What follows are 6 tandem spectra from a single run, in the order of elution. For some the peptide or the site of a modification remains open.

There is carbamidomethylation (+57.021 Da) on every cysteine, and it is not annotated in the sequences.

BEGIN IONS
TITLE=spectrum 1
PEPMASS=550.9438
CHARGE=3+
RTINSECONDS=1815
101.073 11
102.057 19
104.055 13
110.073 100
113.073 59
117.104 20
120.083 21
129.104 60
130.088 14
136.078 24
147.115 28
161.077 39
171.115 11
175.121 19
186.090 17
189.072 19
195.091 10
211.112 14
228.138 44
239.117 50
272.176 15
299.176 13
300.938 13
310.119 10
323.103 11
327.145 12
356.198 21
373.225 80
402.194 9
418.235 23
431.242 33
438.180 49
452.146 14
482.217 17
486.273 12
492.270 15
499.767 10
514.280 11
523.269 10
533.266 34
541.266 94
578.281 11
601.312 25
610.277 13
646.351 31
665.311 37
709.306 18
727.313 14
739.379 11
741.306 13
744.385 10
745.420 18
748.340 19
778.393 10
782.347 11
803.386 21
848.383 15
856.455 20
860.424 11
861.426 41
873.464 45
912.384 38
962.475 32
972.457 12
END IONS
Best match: KMLQNEEISM(+15.99)GQAR [0.90]
Precursor error: +13.9 ppm
Share of listed intensity explained: 13%
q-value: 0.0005
Fragment matches: 665.311 = y6+, 431.242 = y4+, 601.312 = y6-CH4SO+, 102.057 = imm E, 175.121 = y1+, 104.055 = imm M, 101.073 = imm Q, 514.280 = y5-CH4SO+, 578.281 = y5+, 744.385 = b6+, 778.393 = y7+

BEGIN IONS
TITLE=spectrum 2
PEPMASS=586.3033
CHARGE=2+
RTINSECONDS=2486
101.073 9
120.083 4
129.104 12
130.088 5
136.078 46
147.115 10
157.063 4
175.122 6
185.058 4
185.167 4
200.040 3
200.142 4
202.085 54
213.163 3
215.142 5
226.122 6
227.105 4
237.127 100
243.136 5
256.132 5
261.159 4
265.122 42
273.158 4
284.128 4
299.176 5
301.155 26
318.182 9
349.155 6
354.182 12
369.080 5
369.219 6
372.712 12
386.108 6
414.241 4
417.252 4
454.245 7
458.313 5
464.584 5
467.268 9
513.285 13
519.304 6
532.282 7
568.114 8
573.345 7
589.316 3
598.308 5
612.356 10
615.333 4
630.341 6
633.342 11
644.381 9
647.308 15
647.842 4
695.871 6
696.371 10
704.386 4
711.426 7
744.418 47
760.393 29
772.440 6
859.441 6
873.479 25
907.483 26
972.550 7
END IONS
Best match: TYYPQQLMK [0.98]
Precursor error: +15.1 ppm
Share of listed intensity explained: 48%
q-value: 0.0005
Fragment matches: 237.127 = a2+, 744.418 = y6+, 136.078 = imm Y, 265.122 = b2+, 907.483 = y7+, 129.104 = y1-H2O+, 354.182 = int. PQQ, 372.712 = y6++, 147.115 = y1+, 101.073 = imm Q, 467.268 = int. PQQL, 454.245 = y7++, 226.122 = int. PQ, 519.304 = y4+, 630.341 = y5-NH3+, 598.308 = int. PQQLM, 130.088 = y1-NH3+
Apparently also in the isolation window: FRDLTPEQQADVIAR, 3+, precursor 586.99. Ions: 175.122 = y1+, 458.313 = y4+, 573.345 = y5+, 633.342 = b5+, 644.381 = y6+, 772.440 = y7+, 859.441 = b7+

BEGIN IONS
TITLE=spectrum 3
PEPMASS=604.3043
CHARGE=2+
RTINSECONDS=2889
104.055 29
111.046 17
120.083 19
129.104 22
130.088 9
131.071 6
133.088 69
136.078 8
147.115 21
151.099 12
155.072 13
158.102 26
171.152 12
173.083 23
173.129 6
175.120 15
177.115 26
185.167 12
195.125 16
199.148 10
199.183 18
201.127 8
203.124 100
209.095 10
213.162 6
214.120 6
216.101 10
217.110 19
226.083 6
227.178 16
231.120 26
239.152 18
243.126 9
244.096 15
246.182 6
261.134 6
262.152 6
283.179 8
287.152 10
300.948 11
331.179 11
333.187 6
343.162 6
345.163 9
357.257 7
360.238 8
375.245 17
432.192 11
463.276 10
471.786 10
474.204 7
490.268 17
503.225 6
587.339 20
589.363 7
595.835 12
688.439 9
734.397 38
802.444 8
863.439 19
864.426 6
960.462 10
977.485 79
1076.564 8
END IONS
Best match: MVNEMLDLSR [0.99]
Precursor error: +16.9 ppm
Share of listed intensity explained: 38%
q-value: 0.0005
Fragment matches: 203.124 = a2+, 977.485 = y8+, 734.397 = y6+, 104.055 = imm M, 231.120 = b2+, 863.439 = y7+, 375.245 = y3+, 490.268 = y4+, 175.120 = y1+, 960.462 = y8-NH3+, 345.163 = b3+, 1076.564 = y9+, 474.204 = b4+, 262.152 = y2+, 343.162 = int. VNE

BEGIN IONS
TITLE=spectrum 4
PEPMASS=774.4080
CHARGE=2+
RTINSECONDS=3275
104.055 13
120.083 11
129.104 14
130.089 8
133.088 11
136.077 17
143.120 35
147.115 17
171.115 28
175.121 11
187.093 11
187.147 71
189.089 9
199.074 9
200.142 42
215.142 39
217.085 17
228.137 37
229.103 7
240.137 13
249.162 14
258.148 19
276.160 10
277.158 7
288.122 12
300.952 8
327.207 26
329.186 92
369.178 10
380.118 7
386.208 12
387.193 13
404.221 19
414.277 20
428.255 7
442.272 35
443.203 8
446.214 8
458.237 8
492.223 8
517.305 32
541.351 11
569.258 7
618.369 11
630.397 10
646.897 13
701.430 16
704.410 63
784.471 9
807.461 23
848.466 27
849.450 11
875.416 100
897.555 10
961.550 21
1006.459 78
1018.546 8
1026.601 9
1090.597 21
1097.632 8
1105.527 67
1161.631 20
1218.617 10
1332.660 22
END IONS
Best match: GLSEAEIM(+15.99)AIIQEK [0.90]
Precursor error: +6.6 ppm
Share of listed intensity explained: 30%
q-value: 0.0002
Fragment matches: 143.120 = a2+, 517.305 = y4+, 171.115 = b2+, 848.466 = y7+, 961.550 = y8+, 1090.597 = y9+, 1161.631 = y10+, 404.221 = y3+, 258.148 = b3+, 147.115 = y1+, 701.430 = y6+, 129.104 = y1-H2O+, 240.137 = b3-H2O+, 387.193 = b4+, 104.055 = imm M, 288.122 = int. SEA, 386.208 = y3-H2O+, 369.178 = b4-H2O+, 276.160 = y2+, 897.555 = y8-CH4SO+, 630.397 = y5+, 784.471 = y7-CH4SO+, 1026.601 = y9-CH4SO+, 1097.632 = y10-CH4SO+, 130.089 = y1-NH3+, 569.258 = b6-H2O+
Apparently also in the isolation window: TINIVMPYYGYGR, 2+, precursor 773.90. Ions: 175.121 = y1+, 215.142 = b2+, 329.186 = b3+, 442.272 = b4+, 875.416 = y7+, 1006.459 = y8+, 1105.527 = y9+, 1218.617 = y10+, 1332.660 = y11+

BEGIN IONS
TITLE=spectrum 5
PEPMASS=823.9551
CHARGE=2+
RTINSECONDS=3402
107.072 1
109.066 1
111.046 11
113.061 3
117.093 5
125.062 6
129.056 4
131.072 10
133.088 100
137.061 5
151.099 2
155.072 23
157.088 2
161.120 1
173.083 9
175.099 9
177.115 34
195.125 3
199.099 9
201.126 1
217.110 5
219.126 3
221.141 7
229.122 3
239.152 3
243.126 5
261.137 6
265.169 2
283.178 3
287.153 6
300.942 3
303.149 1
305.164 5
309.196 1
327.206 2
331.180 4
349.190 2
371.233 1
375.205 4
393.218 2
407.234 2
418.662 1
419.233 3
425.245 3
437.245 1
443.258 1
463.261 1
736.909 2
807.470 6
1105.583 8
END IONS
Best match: EVITVPFNQVEPFK [0.60]
Fragment matches: 1105.583 = y9+, 425.245 = b4-H2O+, 229.122 = b2+, 443.258 = b4+, 201.126 = a2+

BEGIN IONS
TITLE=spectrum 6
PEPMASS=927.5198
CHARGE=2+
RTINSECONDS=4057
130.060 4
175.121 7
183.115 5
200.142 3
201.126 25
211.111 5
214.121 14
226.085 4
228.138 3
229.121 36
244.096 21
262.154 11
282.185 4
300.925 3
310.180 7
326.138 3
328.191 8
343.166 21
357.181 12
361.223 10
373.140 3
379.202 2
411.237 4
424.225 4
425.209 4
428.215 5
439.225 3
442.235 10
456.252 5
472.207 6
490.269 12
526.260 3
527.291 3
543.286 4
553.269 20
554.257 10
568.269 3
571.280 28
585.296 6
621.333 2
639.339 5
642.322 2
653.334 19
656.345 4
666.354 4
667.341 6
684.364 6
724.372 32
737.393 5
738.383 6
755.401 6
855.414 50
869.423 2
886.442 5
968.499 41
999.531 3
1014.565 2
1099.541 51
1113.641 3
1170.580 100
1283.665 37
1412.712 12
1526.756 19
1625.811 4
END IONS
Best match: NIVDWLVDLGIEPSKR [0.85]
Precursor error: +11.0 ppm
Share of listed intensity explained: 11%
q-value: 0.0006
Fragment matches: 724.372 = b6-NH3+, 442.235 = b4+, 310.180 = b3-NH3+, 175.121 = y1+, 211.111 = b2-NH3+, 425.209 = b4-NH3+, 424.225 = b4-H2O+, 200.142 = a2+, 1113.641 = y10+, 228.138 = b2+, 1014.565 = y9+
Apparently also in the isolation window: EVVNEIAMLMAYEVSR, 2+, precursor 927.47. Ions: 229.121 = b2+, 262.154 = y2+, 328.191 = b3+, 361.223 = y3+, 490.269 = y4+, 571.280 = b5+, 653.334 = y5+, 684.364 = b6+, 755.401 = b7+, 855.414 = y7+, 886.442 = b8+, 968.499 = y8+, 999.531 = b9+, 1099.541 = y9+, 1170.580 = y10+, 1283.665 = y11+, 1412.712 = y12+, 1526.756 = y13+

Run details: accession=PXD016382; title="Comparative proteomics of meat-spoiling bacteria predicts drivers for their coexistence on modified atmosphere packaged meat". Conditions of this sample: material: bacterial cells; medium: meat simulation medium; time: exponential growth phase. The protein sample was treated with trypsin for digestion. Which instrument and fragmentation? Q Exactive HF-X and HCD.